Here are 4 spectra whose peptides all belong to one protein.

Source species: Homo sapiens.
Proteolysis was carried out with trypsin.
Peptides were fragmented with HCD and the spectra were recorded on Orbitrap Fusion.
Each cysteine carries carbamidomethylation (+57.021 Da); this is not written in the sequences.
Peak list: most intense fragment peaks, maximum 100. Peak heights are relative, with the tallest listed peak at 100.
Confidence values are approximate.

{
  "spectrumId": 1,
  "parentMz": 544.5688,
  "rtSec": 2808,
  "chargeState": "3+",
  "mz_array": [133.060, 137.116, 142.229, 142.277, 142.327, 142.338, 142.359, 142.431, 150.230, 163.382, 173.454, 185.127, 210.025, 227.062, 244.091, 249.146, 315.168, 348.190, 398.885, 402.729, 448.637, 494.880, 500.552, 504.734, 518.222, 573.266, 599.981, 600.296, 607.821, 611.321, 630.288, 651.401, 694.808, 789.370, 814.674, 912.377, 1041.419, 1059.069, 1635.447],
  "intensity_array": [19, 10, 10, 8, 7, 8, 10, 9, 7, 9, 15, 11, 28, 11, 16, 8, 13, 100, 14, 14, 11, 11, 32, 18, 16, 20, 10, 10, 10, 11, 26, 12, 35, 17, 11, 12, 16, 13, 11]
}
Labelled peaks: y1 +R[Label:13C(6)15N(4)] (185.127), y2 +Y (348.190), y4^2+ +R[Label:13C(6)15N(4)]D (315.168), y7^2+ +YTD (504.734), y8^2+ +H (573.266), y9^2+ +N (630.288), y10^2+ +E (694.808), b2 +DQ (244.091), y4-H2O (611.321), b2-NH3 (227.062)
First choice: DQENHYTDR[Label:13C(6)15N(4)]DYR[Label:13C(6)15N(4)]
Posterior probability: 0.99

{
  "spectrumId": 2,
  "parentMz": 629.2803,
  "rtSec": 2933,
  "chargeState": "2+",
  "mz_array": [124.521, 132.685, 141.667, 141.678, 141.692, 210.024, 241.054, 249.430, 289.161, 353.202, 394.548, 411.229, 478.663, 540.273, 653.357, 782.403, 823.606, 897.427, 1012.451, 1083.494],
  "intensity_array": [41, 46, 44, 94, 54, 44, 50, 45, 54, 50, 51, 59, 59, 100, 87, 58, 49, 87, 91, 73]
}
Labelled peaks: y3 +ETR[Label:13C(6)] (411.229), y4 +E (540.273), y5 +I (653.357), y6 +E (782.403), y7 +D (897.427), y8 +D (1012.451), y9 +A (1083.494)
First choice: SSADDEIEETR[Label:13C(6)]
Posterior probability: 0.99

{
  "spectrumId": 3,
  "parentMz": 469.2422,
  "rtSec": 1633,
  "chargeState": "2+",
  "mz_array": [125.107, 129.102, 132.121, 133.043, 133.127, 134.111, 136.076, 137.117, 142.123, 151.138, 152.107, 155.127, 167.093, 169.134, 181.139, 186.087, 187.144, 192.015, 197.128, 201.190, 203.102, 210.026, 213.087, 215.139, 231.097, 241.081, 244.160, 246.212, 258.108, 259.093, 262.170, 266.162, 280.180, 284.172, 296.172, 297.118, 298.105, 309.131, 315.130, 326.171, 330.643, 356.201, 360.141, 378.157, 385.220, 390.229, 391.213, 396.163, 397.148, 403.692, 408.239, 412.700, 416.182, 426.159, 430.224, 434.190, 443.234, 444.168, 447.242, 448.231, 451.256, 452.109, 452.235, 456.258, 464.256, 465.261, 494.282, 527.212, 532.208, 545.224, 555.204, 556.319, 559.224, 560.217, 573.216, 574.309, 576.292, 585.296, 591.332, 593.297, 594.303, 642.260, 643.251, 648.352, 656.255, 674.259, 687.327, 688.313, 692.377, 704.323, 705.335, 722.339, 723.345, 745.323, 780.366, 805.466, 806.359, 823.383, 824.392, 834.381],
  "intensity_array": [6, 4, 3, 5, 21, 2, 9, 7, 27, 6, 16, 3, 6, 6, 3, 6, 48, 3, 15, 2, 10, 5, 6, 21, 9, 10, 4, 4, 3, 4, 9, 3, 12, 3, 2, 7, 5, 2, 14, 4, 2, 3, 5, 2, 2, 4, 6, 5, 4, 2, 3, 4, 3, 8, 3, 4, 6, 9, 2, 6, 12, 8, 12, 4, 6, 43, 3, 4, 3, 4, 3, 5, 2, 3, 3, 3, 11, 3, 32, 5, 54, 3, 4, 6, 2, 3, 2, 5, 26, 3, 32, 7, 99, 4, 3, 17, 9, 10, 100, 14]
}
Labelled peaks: y1 +K[Label:2H(4)] (151.138), y2 +E (280.180), y3 +Q (408.239), y4 +G (465.261), y5 +E (594.303), y6 +E (723.345), y7 +T (824.392), y7^2+ (412.700), b2 +LT (215.139), y1-H2O (133.127), y1-NH3 (134.111), y2-H2O (262.170), y3-H2O (390.229), y3-NH3 (391.213), y4-NH3 (448.231), y5-H2O (576.292), y6-H2O (705.335), y7-H2O^2+ (403.692), b2-H2O (197.128), b3-H2O (326.171), a2 (187.144), GQ internal (186.087), TE-CO internal (203.102), TE-H2O internal (213.087), TE internal (231.097), EE-H2O internal (241.081), QE internal (258.108), EE internal (259.093), EGQ-H2O internal (297.118), EGQ internal (315.130), TEE internal (360.141)
First choice: LTEEGQEK[Label:2H(4)]
Posterior probability: 0.99

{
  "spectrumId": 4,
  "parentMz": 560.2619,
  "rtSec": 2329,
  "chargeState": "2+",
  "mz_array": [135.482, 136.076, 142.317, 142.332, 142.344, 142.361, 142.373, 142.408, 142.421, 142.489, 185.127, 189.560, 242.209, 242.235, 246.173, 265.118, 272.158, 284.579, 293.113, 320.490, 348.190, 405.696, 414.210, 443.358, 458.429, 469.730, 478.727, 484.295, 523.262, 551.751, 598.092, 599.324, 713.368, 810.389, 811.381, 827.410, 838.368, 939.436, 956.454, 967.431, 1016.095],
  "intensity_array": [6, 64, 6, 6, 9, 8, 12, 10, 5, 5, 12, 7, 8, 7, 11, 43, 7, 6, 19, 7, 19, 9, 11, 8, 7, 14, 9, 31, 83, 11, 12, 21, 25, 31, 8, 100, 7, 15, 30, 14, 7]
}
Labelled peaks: y1 +R[Label:13C(6)15N(4)] (185.127), y2 +Y (348.190), y3 +K[Label:13C(6)15N(2)] (484.295), y4 +D (599.324), y5 +N (713.368), y6 +N (827.410), y6^2+ (414.210), y7 +E (956.454), y7^2+ (478.727), b2 +YE (293.113), y6-NH3 (810.389), y6-NH3^2+ (405.696), y7-H2O^2+ (469.730), a2 (265.118), p-NH3^2+ (551.751), imm Y (136.076)
First choice: YENNDK[Label:13C(6)15N(2)]YR[Label:13C(6)15N(4)]
Posterior probability: 0.99

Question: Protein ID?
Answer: Nuclear speckle splicing regulatory protein 1 (NSRP1, Q9H0G5).

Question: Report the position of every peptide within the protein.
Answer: SSADDEIEETR (254-264), DQENHYTDRDYR (327-338), YENNDKYR (428-435), LTEEGQEK (502-509).

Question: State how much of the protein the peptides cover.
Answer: Sequence coverage is 7% (39 of 558 residues).